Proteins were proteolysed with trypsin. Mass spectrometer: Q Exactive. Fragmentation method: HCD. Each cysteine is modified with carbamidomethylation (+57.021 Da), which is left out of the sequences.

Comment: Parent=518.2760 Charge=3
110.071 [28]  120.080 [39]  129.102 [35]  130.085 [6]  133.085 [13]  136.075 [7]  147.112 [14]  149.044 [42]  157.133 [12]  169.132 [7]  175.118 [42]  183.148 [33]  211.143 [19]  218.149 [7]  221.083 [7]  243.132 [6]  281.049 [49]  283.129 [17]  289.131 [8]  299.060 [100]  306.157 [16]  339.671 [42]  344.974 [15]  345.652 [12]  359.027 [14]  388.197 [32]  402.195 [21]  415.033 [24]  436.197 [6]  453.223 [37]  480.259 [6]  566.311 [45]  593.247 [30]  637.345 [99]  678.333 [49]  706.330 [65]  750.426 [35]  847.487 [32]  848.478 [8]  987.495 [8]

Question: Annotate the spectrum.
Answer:
imm. F	120.08
y1	175.12
int(LP-CO)	183.15
int(LP)	211.14
y2-NH3	289.13
y2	306.16
b6²⁺	402.20
y3-NH3	436.20
y3	453.22
y4	566.31
b4	593.25
y5	637.35
a5	678.33
b5	706.33
y6	750.43
y7	847.49
b8	987.50

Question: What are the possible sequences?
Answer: FRECLPLAIFMR (confidence 99%)